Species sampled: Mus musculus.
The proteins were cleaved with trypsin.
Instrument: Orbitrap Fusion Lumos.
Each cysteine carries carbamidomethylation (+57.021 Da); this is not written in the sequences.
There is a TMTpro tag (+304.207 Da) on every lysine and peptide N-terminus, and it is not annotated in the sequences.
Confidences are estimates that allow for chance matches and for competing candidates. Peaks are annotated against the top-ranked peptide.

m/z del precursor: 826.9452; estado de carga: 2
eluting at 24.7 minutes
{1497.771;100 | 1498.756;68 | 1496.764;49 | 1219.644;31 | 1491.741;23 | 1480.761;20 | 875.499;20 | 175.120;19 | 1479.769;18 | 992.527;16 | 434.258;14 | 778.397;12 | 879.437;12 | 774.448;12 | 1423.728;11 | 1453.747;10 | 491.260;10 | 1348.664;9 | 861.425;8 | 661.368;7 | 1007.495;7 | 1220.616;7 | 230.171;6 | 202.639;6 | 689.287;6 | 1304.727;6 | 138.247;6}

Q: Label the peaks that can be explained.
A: 175.120 = y1 +R, 491.260 = y4 +TQS, 661.368 = y6 +VA, 774.448 = y7 +L, 875.499 = y8 +T, 1219.644 = y11 +SQE, 434.258 = b1 +E, 778.397 = b4 +SQE, 879.437 = b5 +T, 992.527 = b6 +L, 861.425 = b5-H2O

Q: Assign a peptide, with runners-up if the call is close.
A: ESQETLVATQSR, firm

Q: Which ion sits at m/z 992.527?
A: m/z: 992.527 | Ion: b6 | Description: the first 6 residues (ESQETL), charge 1+

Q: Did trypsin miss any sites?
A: Missed cleavages: none.